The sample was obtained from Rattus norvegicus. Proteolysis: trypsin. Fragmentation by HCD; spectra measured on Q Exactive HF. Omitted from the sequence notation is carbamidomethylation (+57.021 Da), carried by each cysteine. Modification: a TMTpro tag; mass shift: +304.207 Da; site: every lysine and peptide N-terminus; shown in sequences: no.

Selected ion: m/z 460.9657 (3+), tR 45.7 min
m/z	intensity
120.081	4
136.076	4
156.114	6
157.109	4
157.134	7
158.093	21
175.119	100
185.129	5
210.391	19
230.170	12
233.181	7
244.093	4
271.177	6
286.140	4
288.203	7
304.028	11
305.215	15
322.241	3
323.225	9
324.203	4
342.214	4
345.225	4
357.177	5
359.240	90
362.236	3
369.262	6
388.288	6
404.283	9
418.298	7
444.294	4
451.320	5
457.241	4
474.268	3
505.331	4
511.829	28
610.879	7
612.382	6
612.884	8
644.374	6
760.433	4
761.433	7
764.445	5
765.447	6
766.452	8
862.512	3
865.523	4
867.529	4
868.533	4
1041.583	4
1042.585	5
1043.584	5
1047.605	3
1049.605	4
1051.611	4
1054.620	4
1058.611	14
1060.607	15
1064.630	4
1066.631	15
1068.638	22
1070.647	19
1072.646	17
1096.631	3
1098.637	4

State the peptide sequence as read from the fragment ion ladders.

The precursor has m/z 460.9657 and charge 3+, which gives a neutral mass of 1379.875 Da.

Reading from the C-terminal end, the y series starts at water plus a proton (19.018):
y1 175.119: +156.101 = R
y2 288.203: +113.084 = L/I
y3 359.240: +71.037 = A
y4 474.268: +115.028 = D
y6 644.374: +170.106 = a gap that may be A + V, or G + L/I (this step gives no order)
MH+ minus the last y ion: 736.51 = K(+304.21) with the terminal +304.21

Result: K[170.106]DALR, incomplete where a mass is shown. Read L as L or I.

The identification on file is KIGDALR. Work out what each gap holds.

IG accounts for the 170.106 gap (calc. 170.106).
Peptide mass: 1379.875 Da (calculated).

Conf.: 0.98
Fragment ions: 157.11 (y1-H2O), 157.13 (int AL-CO), 158.09 (y1-NH3), 175.12 (y1), 185.13 (int AL), 244.09 (int GDA), 271.18 (y2-NH3), 286.14 (int IGD), 288.20 (y2), 305.22 (cleaved tag), 342.21 (y3-NH3), 357.18 (int IGDA), 359.24 (y3), 369.26 (b1++), 457.24 (y4-NH3), 474.27 (y4), 511.83 (b4++), 644.37 (y6)